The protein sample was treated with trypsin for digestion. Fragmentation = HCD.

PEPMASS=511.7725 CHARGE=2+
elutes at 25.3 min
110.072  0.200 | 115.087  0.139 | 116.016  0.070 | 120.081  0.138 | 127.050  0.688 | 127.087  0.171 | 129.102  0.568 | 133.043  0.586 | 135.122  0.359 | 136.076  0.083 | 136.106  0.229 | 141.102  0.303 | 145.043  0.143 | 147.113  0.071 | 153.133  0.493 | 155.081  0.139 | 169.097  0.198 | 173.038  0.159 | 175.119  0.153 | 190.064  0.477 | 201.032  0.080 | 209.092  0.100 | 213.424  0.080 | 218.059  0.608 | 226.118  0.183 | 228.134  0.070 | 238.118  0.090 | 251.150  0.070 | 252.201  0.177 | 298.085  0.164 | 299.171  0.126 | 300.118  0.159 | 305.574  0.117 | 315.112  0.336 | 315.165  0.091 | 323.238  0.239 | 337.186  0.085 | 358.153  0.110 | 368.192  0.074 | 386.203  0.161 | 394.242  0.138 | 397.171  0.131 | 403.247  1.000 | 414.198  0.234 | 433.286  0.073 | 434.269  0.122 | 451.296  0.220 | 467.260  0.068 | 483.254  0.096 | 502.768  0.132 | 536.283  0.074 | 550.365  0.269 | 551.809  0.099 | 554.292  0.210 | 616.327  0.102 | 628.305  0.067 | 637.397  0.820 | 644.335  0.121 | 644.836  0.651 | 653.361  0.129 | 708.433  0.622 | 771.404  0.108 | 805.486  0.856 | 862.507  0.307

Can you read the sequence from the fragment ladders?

Precursor at m/z 511.7725 and 2+, hence neutral mass 1021.530 Da.

Start at 19.018 (water plus a proton) and follow the y series from the C-terminus:
y1 153.133: +134.115 = K(+6.02)
y2 252.201: +99.068 = V
y3 323.238: +71.037 = A
y4 451.296: +128.058 = Q
y5 550.365: +99.069 = V
y6 637.397: +87.032 = S
y7 708.433: +71.036 = A
y8 805.486: +97.053 = P
y9 862.507: +57.021 = G
From the last y ion to the intact peptide (MH+): 160.03 = C(+57.02)

Stepping through the b ions from the N-terminus, beginning from a proton (1.007):
b2 218.059: +217.052 = tentatively C(+57.02) + G, order unknown
b3 315.112: +97.053 = P

Match = C[Carbamidomethyl]GPASVQAVK[Label:13C(6)], mass (calc.) = 1021.532 Da.

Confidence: confident
Peak assignments:
  127.087 int. GP-CO
  133.043 a1+
  135.122 y1-H2O+
  136.106 y1-NH3+
  141.102 int. PA-CO
  153.133 y1+
  155.081 int. GP
  169.097 int. PA
  190.064 a2+
  218.059 b2+
  226.118 int. GPA
  228.134 int. VQ
  252.201 y2+
  299.171 int. VQA
  315.112 b3+
  315.165 int. SVQ
  323.238 y3+
  386.203 int. ASVQ
  394.242 y8-H2O++
  403.247 y8++
  433.286 y4-H2O+
  434.269 y4-NH3+
  451.296 y4+
  483.254 int. PASVQ
  502.768 prec-H2O++
  550.365 y5+
  554.292 int. PASVQA
  637.397 y6+
  708.433 y7+
  805.486 y8+
  862.507 y9+